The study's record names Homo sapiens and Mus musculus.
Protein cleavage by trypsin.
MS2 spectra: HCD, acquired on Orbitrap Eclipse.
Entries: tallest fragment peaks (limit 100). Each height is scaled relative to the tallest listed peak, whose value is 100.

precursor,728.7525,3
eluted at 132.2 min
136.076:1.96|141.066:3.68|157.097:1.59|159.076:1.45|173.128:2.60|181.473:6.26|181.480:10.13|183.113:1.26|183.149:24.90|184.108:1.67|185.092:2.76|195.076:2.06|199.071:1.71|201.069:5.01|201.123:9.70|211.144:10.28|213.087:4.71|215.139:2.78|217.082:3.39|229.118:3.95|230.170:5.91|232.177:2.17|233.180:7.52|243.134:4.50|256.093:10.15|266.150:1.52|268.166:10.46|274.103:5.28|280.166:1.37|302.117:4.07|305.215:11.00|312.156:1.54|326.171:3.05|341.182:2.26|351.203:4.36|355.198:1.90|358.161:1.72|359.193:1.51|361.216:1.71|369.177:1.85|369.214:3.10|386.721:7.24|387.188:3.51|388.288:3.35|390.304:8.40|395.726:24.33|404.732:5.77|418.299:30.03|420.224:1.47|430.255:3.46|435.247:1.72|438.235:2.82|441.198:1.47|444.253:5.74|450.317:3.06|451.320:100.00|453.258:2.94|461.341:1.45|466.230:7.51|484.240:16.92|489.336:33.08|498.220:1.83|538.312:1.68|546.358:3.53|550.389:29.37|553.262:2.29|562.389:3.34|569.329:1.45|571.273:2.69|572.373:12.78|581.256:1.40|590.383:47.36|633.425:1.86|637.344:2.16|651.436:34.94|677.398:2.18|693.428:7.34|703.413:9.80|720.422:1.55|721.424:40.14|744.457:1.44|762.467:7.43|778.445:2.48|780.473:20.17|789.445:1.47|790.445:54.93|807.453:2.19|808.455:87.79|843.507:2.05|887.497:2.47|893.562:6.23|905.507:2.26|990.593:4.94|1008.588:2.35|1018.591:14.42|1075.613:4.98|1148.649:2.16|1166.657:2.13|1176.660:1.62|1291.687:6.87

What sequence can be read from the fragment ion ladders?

Since the precursor at m/z 728.7525 has charge 3+, its neutral mass is 2183.236 Da.

The y-ion series, read from the C-terminus, with a start of 19.018 (water plus a proton):
y1 451.320: +432.302 = K(+304.21)
y2 550.389: +99.069 = V
y3 651.436: +101.047 = T
y4 780.473: +129.037 = E
y5 893.562: +113.089 = L/I
y6 1008.588: +115.026 = D
y8 1166.657: +158.069 = a mass that would fit A + S, or G + T
Final y -> MH+: 1017.59 = a gap of unknown composition

b series, N-terminal end first, starting from the mass of a proton (1.007):
b1 418.299: +417.292 = L/I with the terminal +304.21
b2 489.336: +71.037 = A
b3 590.383: +101.047 = T
b4 721.424: +131.041 = M
b5 808.455: +87.031 = S
b6 905.507: +97.052 = P
b7 1018.591: +113.084 = L/I
b8 1075.613: +57.022 = G
b9 1176.660: +101.047 = T
b10 1291.687: +115.027 = D

The spectrum is assigned to [TMTpro]-LATMSPIGTDLETVK[TMTpro], calculated mass 2183.237 Da. The mass differences alone cannot distinguish L from I.

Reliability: 99%
Peak assignments: 141.066 [int. GT-H2O], 157.097 [int. SP-CO], 159.076 [int. GT], 173.128 [int. TV-CO], 183.113 [int. TV-H2O], 183.149 [int. PI-CO], 185.092 [int. SP], 199.071 [int. TD-H2O], 201.123 [int. TV], 211.144 [int. PI], 215.139 [int. LE-CO], 217.082 [int. TD], 229.118 [int. DL], 243.134 [int. LE], 256.093 [int. GTD-H2O], 268.166 [int. PIG], 274.103 [int. GTD], 305.215 [whole tag], 355.198 [int. SPIG], 358.161 [int. DLE], 369.214 [int. PIGT], 387.188 [int. IGTD], 390.304 [a1], 418.299 [b1], 451.320 [y1], 461.341 [a2], 484.240 [int. PIGTD], 489.336 [b2], 550.389 [y2], 562.389 [a3], 572.373 [b3-H2O], 590.383 [b3], 633.425 [y3-H2O], 651.436 [y3], 693.428 [a4], 703.413 [b4-H2O], 721.424 [b4], 762.467 [y4-H2O], 780.473 [y4], 790.445 [b5-H2O], 808.455 [b5], 887.497 [b6-H2O], 893.562 [y5], 905.507 [b6], 990.593 [a7], 1008.588 [y6], 1018.591 [b7], 1075.613 [b8], 1148.649 [y8-H2O], 1166.657 [y8], 1176.660 [b9], 1291.687 [b10]